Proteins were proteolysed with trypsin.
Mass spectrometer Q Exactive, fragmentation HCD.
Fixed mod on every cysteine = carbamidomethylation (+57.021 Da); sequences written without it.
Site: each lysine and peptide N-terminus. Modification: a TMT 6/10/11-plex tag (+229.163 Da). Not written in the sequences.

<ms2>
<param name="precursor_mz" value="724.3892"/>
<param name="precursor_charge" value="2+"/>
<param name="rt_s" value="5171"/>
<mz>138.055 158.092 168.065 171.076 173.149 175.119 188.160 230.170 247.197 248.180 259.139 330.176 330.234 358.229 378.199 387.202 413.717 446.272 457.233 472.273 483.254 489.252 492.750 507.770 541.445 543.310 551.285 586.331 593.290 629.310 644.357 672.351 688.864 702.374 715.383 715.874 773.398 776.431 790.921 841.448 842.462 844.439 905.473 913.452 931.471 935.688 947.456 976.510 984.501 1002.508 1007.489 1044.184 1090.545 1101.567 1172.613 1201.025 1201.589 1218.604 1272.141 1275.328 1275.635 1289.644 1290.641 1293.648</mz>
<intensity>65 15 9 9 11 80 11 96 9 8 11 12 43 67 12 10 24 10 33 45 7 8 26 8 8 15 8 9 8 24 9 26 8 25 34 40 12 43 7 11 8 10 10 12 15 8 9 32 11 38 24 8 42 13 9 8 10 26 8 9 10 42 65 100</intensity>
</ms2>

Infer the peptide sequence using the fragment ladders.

Taking the precursor at m/z 724.3892 with its charge of 2+, we get a neutral mass of 1446.764 Da.

y ions, from the C-terminus, starting at water plus a proton (19.018):
y1 175.119: +156.101 = R
y? 446.272: +271.153 = residues not identified by this step
y? 776.431: +330.159 = residues not identified by this step
y? 905.473: +129.042 = E
y? 976.510: +71.037 = A
y? 1090.545: +114.035 = N
From the last y ion up to MH+: 357.23 = Q with the terminal +229.16

b ladder from the N-terminus, baseline proton = 1.007:
b1 358.229: +357.222 = Q with the terminal +229.16
b2 472.273: +114.044 = N
b3 543.310: +71.037 = A
b4 672.351: +129.041 = E
b5 773.398: +101.047 = T
b6 844.439: +71.041 = A
b7 931.471: +87.032 = S
b8 1002.508: +71.037 = A
b9 1101.567: +99.059 = V
b10 1172.613: +71.046 = A
How far from the last b ion to MH+ minus water? 257.15 = a gap that could be R + T

Across the two ladders, b 1172.613 to the complement of y 175.119: 101.05 = T

Result: QNAETASAVATR, 1446.763 Da (calculated).

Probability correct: 0.99
Annotation:
158.092,y1-NH3
175.119,y1
230.170,intact tag
259.139,y2-NH3
330.176,y3-NH3
330.234,a1
358.229,b1
446.272,y4
472.273,b2
543.310,b3
586.331,y6-H2O
644.357,a4
672.351,b4
715.383,precursor-H2O(2+)
715.874,precursor-NH3(2+)
773.398,b5
776.431,y8
844.439,b6
905.473,y9
913.452,b7-H2O
931.471,b7
976.510,y10
984.501,b8-H2O
1002.508,b8
1090.545,y11
1101.567,b9
1172.613,b10